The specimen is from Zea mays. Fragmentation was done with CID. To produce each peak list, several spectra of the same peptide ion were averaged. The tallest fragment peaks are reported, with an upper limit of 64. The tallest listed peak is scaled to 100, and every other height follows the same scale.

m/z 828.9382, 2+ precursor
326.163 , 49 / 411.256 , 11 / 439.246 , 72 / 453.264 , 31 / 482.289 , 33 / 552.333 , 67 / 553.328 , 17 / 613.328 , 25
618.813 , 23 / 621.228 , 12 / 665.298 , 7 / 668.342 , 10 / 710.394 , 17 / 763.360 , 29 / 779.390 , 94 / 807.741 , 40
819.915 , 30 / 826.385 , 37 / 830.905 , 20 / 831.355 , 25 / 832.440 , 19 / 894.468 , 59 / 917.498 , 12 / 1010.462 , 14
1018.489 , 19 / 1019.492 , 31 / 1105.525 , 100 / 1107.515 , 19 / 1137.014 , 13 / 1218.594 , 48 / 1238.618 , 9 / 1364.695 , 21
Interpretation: VPELISADENLLDTK
Confidence: confident
Next best: n/a
Mods: none
Formula: C72H121N17O27
Explained intensity: 57%
Cleavages seen: 7 of 14
Fragment ions: 326.163 (b3), 411.256 (a4), 439.246 (b4), 453.264 (internal PELI), 552.333 (b5), 553.328 (b5 M+1), 710.394 (b7), 779.390 (y14 2+), 819.915 (prec-H2O 2+), 832.440 (y7), 1018.489 (y9), 1105.525 (y10), 1218.594 (y11)